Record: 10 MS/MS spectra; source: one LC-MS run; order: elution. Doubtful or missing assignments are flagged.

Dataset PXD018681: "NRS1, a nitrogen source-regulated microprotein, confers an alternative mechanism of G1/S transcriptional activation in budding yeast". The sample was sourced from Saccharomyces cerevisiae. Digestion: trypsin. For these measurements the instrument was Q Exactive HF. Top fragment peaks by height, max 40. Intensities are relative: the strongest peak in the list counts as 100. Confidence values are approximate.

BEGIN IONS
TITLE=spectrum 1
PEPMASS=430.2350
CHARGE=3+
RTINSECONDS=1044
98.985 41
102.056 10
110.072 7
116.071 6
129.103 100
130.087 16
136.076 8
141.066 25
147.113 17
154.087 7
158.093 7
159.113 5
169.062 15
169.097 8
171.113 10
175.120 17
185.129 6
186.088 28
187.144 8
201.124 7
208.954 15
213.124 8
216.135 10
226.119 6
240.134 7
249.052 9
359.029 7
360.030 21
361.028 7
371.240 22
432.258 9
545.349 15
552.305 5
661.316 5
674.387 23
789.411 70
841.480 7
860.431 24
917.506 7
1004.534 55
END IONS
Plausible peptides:
#1 ANVSKDELREK | 99%
Molecular formula: C53H93N17O20 | Calculated mass: 1287.6783 Da | Precursor mass error: +3.8 ppm | Intensity explained: 53% | Observed mass: 1287.683 Da
Marked peaks: 102.056 is imm(E) | 129.103 is y1-H2O+ | 130.087 is y1-NH3+ | 147.113 is y1+ | 158.093 is a2+ | 169.062 is b2-NH3+ | 186.088 is b2+ | 432.258 is y3+ | 552.305 is y9++ | 674.387 is y5+ | 789.411 is y6+ | 917.506 is y7+ | 1004.534 is y8+

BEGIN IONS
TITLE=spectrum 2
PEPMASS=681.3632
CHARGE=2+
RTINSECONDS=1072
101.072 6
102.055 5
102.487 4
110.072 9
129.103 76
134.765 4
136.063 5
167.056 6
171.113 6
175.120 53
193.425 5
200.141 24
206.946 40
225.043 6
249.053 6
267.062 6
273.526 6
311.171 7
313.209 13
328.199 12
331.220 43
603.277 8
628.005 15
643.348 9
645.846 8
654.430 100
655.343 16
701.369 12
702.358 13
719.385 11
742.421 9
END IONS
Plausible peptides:
#1 AKQSLDVSSDRR | 99%
Molecular formula: C54H96N20O21 | Calculated mass: 1360.7059 Da | Precursor mass error: +4.4 ppm | Intensity explained: 39% | Observed mass: 1360.712 Da
Marked peaks: 101.072 is imm(Q) | 175.120 is y1+ | 200.141 is b2+ | 311.171 is b3-NH3+ | 328.199 is b3+ | 331.220 is y2+ | 603.277 is y5-NH3+ | 643.348 is b6+ | 645.846 is y11++ | 701.369 is y6-H2O+ | 702.358 is y6-NH3+ | 719.385 is y6+ | 742.421 is b7+

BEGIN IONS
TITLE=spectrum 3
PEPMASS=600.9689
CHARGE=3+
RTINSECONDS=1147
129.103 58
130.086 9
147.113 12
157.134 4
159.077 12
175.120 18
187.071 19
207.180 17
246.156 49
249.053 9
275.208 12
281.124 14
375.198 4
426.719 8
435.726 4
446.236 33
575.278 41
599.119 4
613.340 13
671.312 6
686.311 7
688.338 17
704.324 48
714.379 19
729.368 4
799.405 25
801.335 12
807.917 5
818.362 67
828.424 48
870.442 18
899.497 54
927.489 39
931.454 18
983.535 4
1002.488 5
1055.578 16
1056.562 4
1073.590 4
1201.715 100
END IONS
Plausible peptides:
#1 ADAQREKALNEEAEAR | 99%
Molecular formula: C72H121N25O29 | Calculated mass: 1799.8762 Da | Precursor mass error: +4.8 ppm | Intensity explained: 47% | Observed mass: 1799.885 Da
Marked peaks: 159.077 is a2+ | 175.120 is y1+ | 187.071 is b2+ | 246.156 is y2+ | 375.198 is y3+ | 426.719 is b8-H2O++ | 435.726 is b8++ | 446.236 is y4+ | 575.278 is y5+ | 671.312 is b6+ | 686.311 is y6-H2O+ | 704.324 is y6+ | 799.405 is b7+ | 801.335 is y7-NH3+ | 807.917 is y14++ | 818.362 is y7+ | 870.442 is b8+ | 931.454 is y8+ | 983.535 is b9+ | 1002.488 is y9+

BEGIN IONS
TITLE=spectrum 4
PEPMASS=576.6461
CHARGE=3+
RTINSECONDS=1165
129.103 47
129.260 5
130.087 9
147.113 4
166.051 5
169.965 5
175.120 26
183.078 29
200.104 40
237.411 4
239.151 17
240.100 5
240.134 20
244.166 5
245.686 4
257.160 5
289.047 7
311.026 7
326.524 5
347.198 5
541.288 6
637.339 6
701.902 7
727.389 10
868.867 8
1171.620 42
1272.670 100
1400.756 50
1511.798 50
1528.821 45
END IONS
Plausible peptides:
#1 AQQKTAEQVAAERAAR | 90%
Molecular formula: C70H122N26O25 | Calculated mass: 1726.9074 Da | Precursor mass error: +5.2 ppm | Intensity explained: 69% | Observed mass: 1726.916 Da
Marked peaks: 175.120 is y1+ | 183.078 is b2-NH3+ | 200.104 is b2+ | 257.160 is int. QK | 727.389 is y7-NH3+ | 1171.620 is y11+ | 1272.670 is y12+ | 1400.756 is y13+ | 1511.798 is y14-NH3+ | 1528.821 is y14+

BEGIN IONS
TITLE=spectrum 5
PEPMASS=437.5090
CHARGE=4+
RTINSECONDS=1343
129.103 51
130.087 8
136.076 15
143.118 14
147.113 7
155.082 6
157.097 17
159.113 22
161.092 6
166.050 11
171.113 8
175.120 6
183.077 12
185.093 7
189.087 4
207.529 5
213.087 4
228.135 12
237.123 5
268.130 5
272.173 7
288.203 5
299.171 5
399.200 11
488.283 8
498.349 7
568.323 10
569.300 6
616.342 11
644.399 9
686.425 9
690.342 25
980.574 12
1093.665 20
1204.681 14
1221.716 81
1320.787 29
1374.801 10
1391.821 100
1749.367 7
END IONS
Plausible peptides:
#1 AQGVAVQLKRQPAQPR | 99%
Molecular formula: C75H131N27O21 | Calculated mass: 1746.0013 Da | Precursor mass error: +3.2 ppm | Intensity explained: 67% | Observed mass: 1746.007 Da
Marked peaks: 129.103 is int. GV-CO | 143.118 is int. VA-CO | 157.097 is int. GV | 171.113 is int. VA | 175.120 is y1+ | 183.077 is b2-NH3+ | 228.135 is int. VQ | 272.173 is y2+ | 299.171 is int. AVQ | 568.323 is y5+ | 980.574 is y8+ | 1093.665 is y9+ | 1204.681 is y10-NH3+ | 1221.716 is y10+ | 1320.787 is y11+ | 1374.801 is y12-NH3+ | 1391.821 is y12+

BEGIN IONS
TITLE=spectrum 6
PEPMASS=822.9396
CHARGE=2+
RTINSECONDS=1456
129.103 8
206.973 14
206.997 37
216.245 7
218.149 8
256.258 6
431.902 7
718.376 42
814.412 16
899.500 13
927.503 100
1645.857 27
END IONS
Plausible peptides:
#1 GGRTASGNIIPSSTGAAK | 60%
Observed mass: 1643.865 Da
Marked peaks: 129.103 is y1-H2O+ | 218.149 is y2+ | 718.376 is y8+ | 814.412 is b9+ | 899.500 is a10+ | 927.503 is b10+

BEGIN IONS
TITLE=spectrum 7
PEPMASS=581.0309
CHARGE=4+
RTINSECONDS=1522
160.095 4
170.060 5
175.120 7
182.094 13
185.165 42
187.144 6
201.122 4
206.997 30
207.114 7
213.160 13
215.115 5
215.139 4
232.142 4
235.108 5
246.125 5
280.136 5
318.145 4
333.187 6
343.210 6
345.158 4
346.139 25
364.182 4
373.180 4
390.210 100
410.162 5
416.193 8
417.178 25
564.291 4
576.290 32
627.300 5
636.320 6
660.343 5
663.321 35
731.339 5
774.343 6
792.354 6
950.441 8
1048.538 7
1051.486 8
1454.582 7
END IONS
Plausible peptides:
#1 QAYAVSEKAGHQTSAESWGTGR | 90%
Molecular formula: C98H149N31O35 | Calculated mass: 2320.0832 Da | Precursor mass error: +4.8 ppm | Intensity explained: 67% | Observed mass: 2320.094 Da
Marked peaks: 175.120 is y1+ | 182.094 is b2-H2O+ | 207.114 is int. AY-CO | 215.115 is y2-NH3+ | 232.142 is y2+ | 235.108 is int. AY | 280.136 is y5-NH3++ | 333.187 is y3+ | 345.158 is b3-H2O+ | 346.139 is b3-NH3+ | 373.180 is y4-NH3+ | 390.210 is y4+ | 416.193 is b4-H2O+ | 417.178 is b4-NH3+ | 576.290 is y5+ | 627.300 is b12-NH3++ | 663.321 is y6+ | 731.339 is b7-H2O+ | 774.343 is y7-H2O+ | 792.354 is y7+ | 950.441 is y9+ | 1051.486 is y10+

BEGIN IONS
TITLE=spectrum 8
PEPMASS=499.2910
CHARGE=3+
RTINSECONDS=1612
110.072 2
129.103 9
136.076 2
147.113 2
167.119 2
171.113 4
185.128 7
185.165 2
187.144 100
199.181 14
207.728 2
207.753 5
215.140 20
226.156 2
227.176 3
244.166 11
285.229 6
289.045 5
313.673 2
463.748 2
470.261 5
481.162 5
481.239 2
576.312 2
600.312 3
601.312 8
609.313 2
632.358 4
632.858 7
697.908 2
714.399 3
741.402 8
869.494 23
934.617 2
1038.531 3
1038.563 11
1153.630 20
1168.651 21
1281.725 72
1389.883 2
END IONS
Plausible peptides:
#1 TLLIADSRRPEPK | 99%
Molecular formula: C65H114N20O20 | Calculated mass: 1494.8518 Da | Precursor mass error: -0.4 ppm | Intensity explained: 77% | Observed mass: 1494.851 Da
Marked peaks: 129.103 is y1-H2O+ | 147.113 is y1+ | 185.128 is int. IA | 187.144 is a2+ | 199.181 is int. LL-CO | 215.140 is b2+ | 226.156 is y2-H2O+ | 227.176 is int. LL | 244.166 is y2+ | 470.261 is y4+ | 576.312 is y10-NH3++ | 632.358 is y11-H2O++ | 632.858 is y11-NH3++ | 697.908 is y12++ | 714.399 is b7+ | 869.494 is y7+ | 1038.531 is y9-NH3+ | 1168.651 is y10+ | 1281.725 is y11+

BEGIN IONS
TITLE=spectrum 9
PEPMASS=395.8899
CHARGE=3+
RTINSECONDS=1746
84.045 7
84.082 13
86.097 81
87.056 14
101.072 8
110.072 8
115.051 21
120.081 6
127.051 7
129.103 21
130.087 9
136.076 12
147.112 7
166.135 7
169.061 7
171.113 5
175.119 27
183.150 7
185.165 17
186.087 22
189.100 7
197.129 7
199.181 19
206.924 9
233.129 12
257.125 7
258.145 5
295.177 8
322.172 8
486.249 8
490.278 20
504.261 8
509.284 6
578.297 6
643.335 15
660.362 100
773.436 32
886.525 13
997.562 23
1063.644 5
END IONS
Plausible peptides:
#1 GGGQIIPTMRR | 99%
Molecular formula: C49H88N18O14S | Calculated mass: 1184.6448 Da | Precursor mass error: +2.6 ppm | Intensity explained: 61% | Observed mass: 1184.648 Da
Marked peaks: 84.045 is imm(Q-NH3) | 86.097 is imm(L/I) | 87.056 is a2+ | 101.072 is imm(Q) | 115.051 is b2+ | 175.119 is y1+ | 186.087 is int. GQ | 322.172 is y5-NH3++ | 486.249 is int. PTMR | 643.335 is y5-NH3+ | 660.362 is y5+ | 773.436 is y6+ | 886.525 is y7+ | 997.562 is y8-NH3+

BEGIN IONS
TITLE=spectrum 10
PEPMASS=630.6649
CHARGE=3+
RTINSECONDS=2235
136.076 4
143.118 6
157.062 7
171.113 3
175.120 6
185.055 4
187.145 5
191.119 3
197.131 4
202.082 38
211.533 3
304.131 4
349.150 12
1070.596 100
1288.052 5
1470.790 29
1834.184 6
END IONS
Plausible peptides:
#1 SNFATIADPEAREVTLR | 90%
Molecular formula: C81H132N24O28 | Calculated mass: 1888.9643 Da | Precursor mass error: +4.5 ppm | Intensity explained: 79% | Observed mass: 1888.973 Da
Marked peaks: 175.120 is y1+ | 185.055 is b2-NH3+ | 202.082 is b2+ | 349.150 is b3+ | 1070.596 is y9+ | 1470.790 is y13+